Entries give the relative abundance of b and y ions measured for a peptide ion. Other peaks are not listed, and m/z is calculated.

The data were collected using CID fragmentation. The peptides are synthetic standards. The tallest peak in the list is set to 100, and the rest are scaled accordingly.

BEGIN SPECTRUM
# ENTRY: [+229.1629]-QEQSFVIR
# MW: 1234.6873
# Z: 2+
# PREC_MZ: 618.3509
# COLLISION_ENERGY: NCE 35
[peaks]
#1 175.119 [6] y1
#2 358.229 [29] b1
#3 387.271 [6] y3
#4 487.271 [47] b2
#5 534.340 [12] y4
#6 702.362 [29] b4
#7 749.430 [53] y6
#8 849.430 [71] b5
#9 878.473 [47] y7
#10 948.499 [100] b6
#11 1061.583 [65] b7
END SPECTRUM

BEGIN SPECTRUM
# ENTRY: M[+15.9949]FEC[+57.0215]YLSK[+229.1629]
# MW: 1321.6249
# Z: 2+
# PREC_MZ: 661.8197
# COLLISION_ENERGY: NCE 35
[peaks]
#1 295.111 [7] b2
#2 376.276 [100] y1
#3 424.154 [12] b3
#4 450.247 [6] y5++
#5 463.308 [48] y2
#6 514.768 [6] y6++
#7 576.392 [77] y3
#8 584.184 [12] b4
#9 588.302 [16] y7++
#10 739.455 [14] y4
#11 747.248 [45] b5
#12 860.332 [36] b6
#13 899.486 [22] y5
#14 947.364 [41] b7
#15 1028.528 [9] y6
#16 1175.597 [2] y7
END SPECTRUM

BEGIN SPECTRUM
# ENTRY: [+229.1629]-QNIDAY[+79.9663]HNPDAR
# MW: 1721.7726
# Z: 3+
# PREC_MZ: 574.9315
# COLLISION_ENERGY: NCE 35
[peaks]
#1 175.119 [10] y1
#2 229.622 [7] y4++
#3 246.156 [60] y2
#4 286.643 [4] y5++
#5 355.172 [13] y6++
#6 358.229 [9] b1
#7 361.183 [6] y3
#8 458.236 [54] y4
#9 472.272 [56] b2
#10 476.687 [10] y7++
#11 512.206 [62] y8++
#12 569.719 [11] y9++
#13 585.356 [4] b3
#14 626.261 [4] y10++
#15 633.279 [100] b8++
#16 681.806 [14] b9++
#17 683.283 [33] y11++
#18 700.383 [55] b4
#19 709.338 [15] y6
#20 739.319 [76] b10++
#21 771.420 [21] b5
#22 774.838 [27] b11++
#23 952.367 [4] y7
#24 1014.450 [23] b6
#25 1023.404 [2] y8
#26 1138.431 [2] y9
END SPECTRUM

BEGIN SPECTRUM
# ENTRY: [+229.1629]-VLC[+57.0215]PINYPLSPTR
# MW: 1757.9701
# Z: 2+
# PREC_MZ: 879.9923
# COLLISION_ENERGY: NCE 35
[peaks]
#1 329.239 [20] b1
#2 373.219 [4] y3
#3 442.323 [23] b2
#4 460.251 [7] y4
#5 474.251 [7] y8++
#6 530.793 [2] y9++
#7 573.336 [2] y5
#8 579.319 [7] y10++
#9 602.353 [50] b3
#10 659.335 [2] y11++
#11 670.388 [21] y6
#12 699.406 [4] b4
#13 715.877 [31] y12++
#14 812.490 [41] b5
#15 833.452 [71] y7
#16 926.533 [17] b6
#17 947.495 [19] y8
#18 1060.579 [8] y9
#19 1089.596 [17] b7
#20 1157.631 [100] y10
#21 1186.649 [1] b8
#22 1299.733 [3] b9
#23 1317.662 [17] y11
#24 1386.765 [5] b10
#25 1430.746 [24] y12
#26 1483.818 [2] b11
#27 1584.866 [2] b12
END SPECTRUM

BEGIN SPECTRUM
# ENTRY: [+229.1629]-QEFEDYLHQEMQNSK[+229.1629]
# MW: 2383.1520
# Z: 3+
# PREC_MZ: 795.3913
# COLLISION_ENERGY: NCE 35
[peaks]
#1 358.229 [6] b1
#2 376.276 [24] y1
#3 463.308 [30] y2
#4 483.250 [1] y6++
#5 487.271 [14] b2
#6 547.279 [4] y7++
#7 577.351 [49] y3
#8 615.809 [63] y8++
#9 634.340 [8] b3
#10 646.311 [53] b8++
#11 672.351 [10] y9++
#12 705.409 [43] y4
#13 710.341 [93] b9++
#14 753.882 [24] y10++
#15 763.382 [78] b4
#16 774.862 [100] b10++
#17 811.396 [6] y11++
#18 836.450 [58] y5
#19 840.382 [40] b11++
#20 875.917 [3] y12++
#21 878.409 [74] b5
#22 904.412 [50] b12++
#23 949.451 [22] y13++
#24 961.433 [23] b13++
#25 965.492 [63] y6
#26 1004.949 [6] b14++
#27 1013.973 [8] y14++
#28 1041.473 [36] b6
#29 1093.551 [39] y7
#30 1154.557 [77] b7
#31 1230.610 [7] y8
#32 1291.616 [13] b8
#33 1419.674 [1] b9
END SPECTRUM

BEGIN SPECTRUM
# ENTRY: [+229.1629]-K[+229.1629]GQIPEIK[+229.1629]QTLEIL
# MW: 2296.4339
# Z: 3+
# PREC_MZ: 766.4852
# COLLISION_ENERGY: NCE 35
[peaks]
#1 386.758 [38] b3++
#2 443.300 [62] b4++
#3 556.347 [38] b6++
#4 587.428 [8] b1
#5 612.889 [15] b7++
#6 644.450 [8] b2
#7 706.932 [8] y10++
#8 716.419 [23] y6
#9 772.508 [15] b3
#10 791.518 [23] b8++
#11 856.014 [23] y13++
#12 885.592 [38] b4
#13 906.072 [23] b10++
#14 962.614 [38] b11++
#15 1027.135 [100] b12++
#16 1073.677 [15] y7
#17 1186.761 [8] y8
#18 1412.856 [31] y10
END SPECTRUM

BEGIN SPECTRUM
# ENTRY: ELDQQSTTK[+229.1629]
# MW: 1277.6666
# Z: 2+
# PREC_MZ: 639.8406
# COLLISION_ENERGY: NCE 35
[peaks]
#1 358.161 [2] b3
#2 376.276 [71] y1
#3 397.234 [6] y5++
#4 461.264 [7] y6++
#5 477.323 [59] y2
#6 486.219 [12] b4
#7 518.777 [11] y7++
#8 575.319 [6] y8++
#9 578.371 [53] y3
#10 614.278 [38] b5
#11 665.403 [100] y4
#12 701.310 [13] b6
#13 793.462 [35] y5
#14 802.358 [7] b7
#15 903.405 [14] b8
#16 921.520 [7] y6
#17 1036.547 [2] y7
END SPECTRUM

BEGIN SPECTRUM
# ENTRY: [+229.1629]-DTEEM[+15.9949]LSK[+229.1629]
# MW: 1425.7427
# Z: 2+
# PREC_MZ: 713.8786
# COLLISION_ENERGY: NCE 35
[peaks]
#1 345.197 [25] b1
#2 463.308 [25] y2
#3 575.287 [25] b3
#4 704.330 [100] b4
END SPECTRUM

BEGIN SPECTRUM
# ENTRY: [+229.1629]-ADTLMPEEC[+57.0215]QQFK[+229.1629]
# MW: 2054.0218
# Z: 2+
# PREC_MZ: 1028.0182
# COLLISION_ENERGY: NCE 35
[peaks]
#1 301.207 [2] b1
#2 376.276 [5] y1
#3 416.234 [27] b2
#4 517.282 [17] b3
#5 523.344 [7] y2
#6 630.366 [46] b4
#7 647.819 [2] y8++
#8 651.403 [4] y3
#9 761.406 [62] b5
#10 779.461 [4] y4
#11 939.492 [11] y5
#12 987.502 [9] b7
#13 1068.535 [10] y6
#14 1116.544 [7] b8
#15 1197.577 [2] y7
#16 1276.575 [4] b9
#17 1294.630 [100] y8
#18 1404.634 [3] b10
#19 1425.670 [21] y9
#20 1532.692 [5] b11
#21 1538.754 [4] y10
#22 1639.802 [15] y11
#23 1679.761 [5] b12
#24 1754.829 [4] y12
END SPECTRUM

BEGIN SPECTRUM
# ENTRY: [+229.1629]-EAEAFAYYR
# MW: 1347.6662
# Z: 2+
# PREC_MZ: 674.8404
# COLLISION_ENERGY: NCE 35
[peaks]
#1 338.182 [7] y2
#2 359.213 [36] b1
#3 360.179 [3] y5++
#4 430.250 [18] b2
#5 501.246 [8] y3
#6 559.292 [61] b3
#7 572.283 [12] y4
#8 630.330 [40] b4
#9 719.351 [15] y5
#10 777.398 [49] b5
#11 790.388 [69] y6
#12 848.435 [100] b6
#13 919.431 [24] y7
#14 990.468 [65] y8
#15 1011.498 [76] b7
#16 1174.562 [28] b8
END SPECTRUM

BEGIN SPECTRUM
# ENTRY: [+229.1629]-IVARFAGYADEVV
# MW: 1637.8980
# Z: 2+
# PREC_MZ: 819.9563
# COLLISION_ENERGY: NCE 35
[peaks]
#1 343.254 [3] b1
#2 442.323 [2] b2
#3 444.287 [2] b6++
#4 472.798 [1] b7++
#5 513.360 [1] b3
#6 554.329 [4] b8++
#7 589.848 [6] b9++
#8 599.299 [1] y11++
#9 647.361 [100] b10++
#10 648.833 [7] y12++
#11 669.461 [5] b4
#12 695.325 [1] y6
#13 711.883 [77] b11++
#14 752.346 [4] y7
#15 761.417 [61] b12++
#16 887.566 [4] b6
#17 944.588 [2] b7
#18 1107.651 [4] b8
#19 1126.553 [1] y10
#20 1178.688 [3] b9
#21 1197.590 [3] y11
#22 1293.715 [3] b10
#23 1296.658 [6] y12
#24 1422.758 [4] b11
END SPECTRUM

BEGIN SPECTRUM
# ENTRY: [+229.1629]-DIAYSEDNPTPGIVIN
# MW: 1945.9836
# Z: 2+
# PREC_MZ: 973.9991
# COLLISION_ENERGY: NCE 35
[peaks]
#1 345.197 [5] b1
#2 458.281 [2] b2
#3 529.318 [6] b3
#4 612.372 [52] y6
#5 692.382 [19] b4
#6 713.419 [3] y7
#7 779.414 [9] b5
#8 810.472 [22] y8
#9 908.456 [42] b6
#10 924.515 [11] y9
#11 1023.483 [13] b7
#12 1039.542 [3] y10
#13 1137.526 [54] b8
#14 1168.584 [2] y11
#15 1234.579 [2] b9
#16 1255.616 [9] y12
#17 1335.627 [100] b10
#18 1418.680 [1] y13
#19 1489.701 [2] b12
#20 1602.785 [16] b13
#21 1701.853 [2] b14
END SPECTRUM

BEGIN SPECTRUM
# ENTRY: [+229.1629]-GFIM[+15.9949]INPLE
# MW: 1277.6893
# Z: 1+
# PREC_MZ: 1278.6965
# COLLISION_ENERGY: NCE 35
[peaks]
#1 434.260 [10] b2
#2 472.240 [4] y4
#3 547.344 [23] b3
#4 694.380 [27] b4
#5 807.464 [35] b5
#6 845.444 [2] y7
#7 921.507 [100] b6
#8 992.512 [1] y8
#9 1018.559 [8] b7
#10 1131.643 [60] b8
END SPECTRUM